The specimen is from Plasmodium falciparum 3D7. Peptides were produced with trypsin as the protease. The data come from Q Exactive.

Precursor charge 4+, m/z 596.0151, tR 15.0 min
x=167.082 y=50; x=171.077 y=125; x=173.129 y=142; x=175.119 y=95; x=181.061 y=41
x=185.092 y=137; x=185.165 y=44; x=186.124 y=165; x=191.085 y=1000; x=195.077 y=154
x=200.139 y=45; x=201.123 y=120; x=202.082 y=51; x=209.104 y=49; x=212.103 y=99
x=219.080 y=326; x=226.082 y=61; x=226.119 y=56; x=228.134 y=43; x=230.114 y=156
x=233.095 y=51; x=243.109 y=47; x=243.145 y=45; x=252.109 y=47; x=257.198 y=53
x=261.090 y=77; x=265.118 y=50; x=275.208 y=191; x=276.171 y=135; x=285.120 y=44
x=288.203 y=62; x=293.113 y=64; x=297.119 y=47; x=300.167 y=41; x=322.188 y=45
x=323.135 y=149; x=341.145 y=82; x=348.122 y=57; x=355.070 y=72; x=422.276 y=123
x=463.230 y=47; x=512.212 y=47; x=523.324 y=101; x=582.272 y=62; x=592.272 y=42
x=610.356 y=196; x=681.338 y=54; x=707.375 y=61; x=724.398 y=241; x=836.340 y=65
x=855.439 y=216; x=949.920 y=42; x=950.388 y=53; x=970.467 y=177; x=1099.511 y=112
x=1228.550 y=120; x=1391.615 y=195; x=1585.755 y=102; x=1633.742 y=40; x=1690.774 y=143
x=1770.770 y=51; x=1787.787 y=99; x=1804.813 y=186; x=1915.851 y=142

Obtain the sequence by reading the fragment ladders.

The neutral mass calculated from the precursor m/z 596.0151 and charge 4+ is 2380.031 Da.

The y series goes from the C-terminus, and its starting value is water plus a proton (19.018):
y2 275.208: +256.190 = a gap consistent with K + K
y3 422.276: +147.068 = F
y4 523.324: +101.048 = T
y5 610.356: +87.032 = S
y6 724.398: +114.042 = N
y7 855.439: +131.041 = M
y8 970.467: +115.028 = D
y9 1099.511: +129.044 = E
y10 1228.550: +129.039 = E
y11 1391.615: +163.065 = Y
y? 1633.742: +242.127 = a gap (could be E + L/I, or K + N, in either order)
y? 1690.774: +57.032 = G
y? 1804.813: +114.039 = N
From the end of the y ladder to the whole peptide (MH+): 576.23 = a gap (residues unknown)

Stepping through the b ions from the N-terminus, beginning from a proton (1.007):
b2 219.080: +218.073 = a gap (could be A + M(+15.99), or M + S, in either order)
b3 348.122: +129.042 = E

b 348.122 plus y 1804.813 differs from the neutral mass plus two protons by 229.11 = a gap (could be Q + T, in either order)

These steps get as far as [218.073]E[229.11]NG[242.127]YEEDMNSTF[256.190], leaving the gaps open.

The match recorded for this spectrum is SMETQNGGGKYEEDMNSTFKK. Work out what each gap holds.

SM accounts for the 218.073 gap (calc. 218.073).
TQ accounts for the 229.11 gap (calc. 229.106).
GGK accounts for the 242.127 gap (calc. 242.138).
KK accounts for the 256.190 gap (calc. 256.190).
The peptide's calculated mass is 2380.031 Da.

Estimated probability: 99%
Peak assignments:
m/z 275.208: y2
m/z 422.276: y3
m/z 523.324: y4
m/z 610.356: y5
m/z 724.398: y6
m/z 855.439: y7
m/z 970.467: y8
m/z 1099.511: y9
m/z 1228.550: y10
m/z 1391.615: y11
m/z 1633.742: y14
m/z 1690.774: y15
m/z 1804.813: y16
m/z 219.080: b2
m/z 348.122: b3
m/z 257.198: y2-H2O
m/z 707.375: y6-NH3
m/z 1787.787: y16-NH3
m/z 1915.851: y17-NH3
m/z 191.085: a2
m/z 186.124: GK internal
m/z 202.082: NS internal
m/z 212.103: TQ-H2O internal
m/z 230.114: TQ internal
m/z 233.095: ME-CO internal
m/z 243.109: QN internal
m/z 243.145: GGK internal
m/z 261.090: ME internal
m/z 265.118: YE-CO internal
m/z 276.171: FK internal
m/z 293.113: YE internal
m/z 300.167: GGGK internal